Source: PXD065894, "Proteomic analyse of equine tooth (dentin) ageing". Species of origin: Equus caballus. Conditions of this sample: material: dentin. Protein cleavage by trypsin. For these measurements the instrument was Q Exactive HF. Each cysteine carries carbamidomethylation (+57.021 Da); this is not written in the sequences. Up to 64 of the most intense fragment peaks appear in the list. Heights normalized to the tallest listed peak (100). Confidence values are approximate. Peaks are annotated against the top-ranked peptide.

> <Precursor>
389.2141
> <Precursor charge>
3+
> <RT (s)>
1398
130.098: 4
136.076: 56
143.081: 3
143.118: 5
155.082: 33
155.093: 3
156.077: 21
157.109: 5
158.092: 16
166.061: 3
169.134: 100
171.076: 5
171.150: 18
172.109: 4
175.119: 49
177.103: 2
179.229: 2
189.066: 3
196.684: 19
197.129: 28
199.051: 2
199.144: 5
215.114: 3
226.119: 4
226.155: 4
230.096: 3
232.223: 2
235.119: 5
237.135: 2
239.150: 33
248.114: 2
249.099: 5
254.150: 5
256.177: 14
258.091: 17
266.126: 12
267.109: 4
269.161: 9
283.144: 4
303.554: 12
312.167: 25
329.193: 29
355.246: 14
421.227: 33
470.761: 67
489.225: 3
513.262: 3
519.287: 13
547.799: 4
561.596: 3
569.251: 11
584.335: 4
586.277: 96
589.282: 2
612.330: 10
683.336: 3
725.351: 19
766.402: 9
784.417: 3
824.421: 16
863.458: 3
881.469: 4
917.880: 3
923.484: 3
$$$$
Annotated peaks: 175.119 -> y(1); 329.193 -> y(3); 489.225 -> y(4); 586.277 -> y(5); 421.227 -> y(7)++; 470.761 -> y(8)++; 519.287 -> y(9)++; 547.799 -> y(10)++; 226.119 -> b(3); 157.109 -> y(1)-H2O; 158.092 -> y(1)-NH3; 215.114 -> y(2)-NH3; 312.167 -> y(3)-NH3; 569.251 -> y(5)-NH3; 725.351 -> y(6)-NH3; 824.421 -> y(7)-NH3; 923.484 -> y(8)-NH3; 155.082 -> internal GP; 169.134 -> internal PV-CO; 171.150 -> internal VV-CO; 197.129 -> internal PV; 199.144 -> internal VV; 230.096 -> internal PC-CO; 254.150 -> internal GPV; 256.177 -> internal VR; 258.091 -> internal PC; 355.246 -> internal VVR; 513.262 -> internal VRPC
Top hit: AGPVVRPCPGR [confident]
PTMs: only the fixed ones
Chemical formula: C49H84N18O13S
Calculated mass: 1164.6186 Da
Precursor error: +1.6 ppm
Bonds covered: 8 of 10
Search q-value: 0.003
Species: Equus caballus
Precursor neutral mass: 1164.620 Da
Termini: one end was not made by the enzyme
Order not fixed by the main ion series: V5-R6, P9-G10